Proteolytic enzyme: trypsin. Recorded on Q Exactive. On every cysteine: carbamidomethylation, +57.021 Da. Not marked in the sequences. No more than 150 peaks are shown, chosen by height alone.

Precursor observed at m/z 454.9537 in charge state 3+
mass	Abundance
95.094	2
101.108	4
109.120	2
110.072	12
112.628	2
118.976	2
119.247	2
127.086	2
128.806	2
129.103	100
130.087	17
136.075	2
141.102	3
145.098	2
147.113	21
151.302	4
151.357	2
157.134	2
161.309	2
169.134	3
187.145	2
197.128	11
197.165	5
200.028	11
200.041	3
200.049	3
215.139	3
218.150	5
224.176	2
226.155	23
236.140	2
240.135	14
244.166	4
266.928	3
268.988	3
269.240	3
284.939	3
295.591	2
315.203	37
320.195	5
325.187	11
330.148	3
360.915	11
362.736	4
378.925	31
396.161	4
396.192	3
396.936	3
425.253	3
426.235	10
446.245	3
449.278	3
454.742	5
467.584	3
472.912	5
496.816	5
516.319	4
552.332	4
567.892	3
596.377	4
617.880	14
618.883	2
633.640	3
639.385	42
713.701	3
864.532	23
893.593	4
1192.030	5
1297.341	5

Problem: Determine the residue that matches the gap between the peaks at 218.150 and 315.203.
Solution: A residue mass of 97.053, that of proline (P), matches the observed gap of 97.053.

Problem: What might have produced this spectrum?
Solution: KLEKPKPVQPAK
Posterior probability: 0.99

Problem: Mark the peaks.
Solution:
101.11	a1
129.10	y1-H2O
130.09	y1-NH3
147.11	y1
218.15	y2
224.18	b2-H2O
315.20	y3
320.20	y6^2
325.19	int PVQ
362.74	b6^2
425.25	y4-H2O
426.24	y4-NH3
449.28	precursor-NH3^3
496.82	y9^2
516.32	b9-NH3^2
552.33	y10-H2O^2
596.38	b5
617.88	y11^2
639.39	y6
864.53	y8

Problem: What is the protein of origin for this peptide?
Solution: Divergent polysaccharide deacetylase (TPHV1_110093, A0A0B7GTL0, Treponema phagedenis), residues 200 to 211; number of other genes with the same peptide: 1.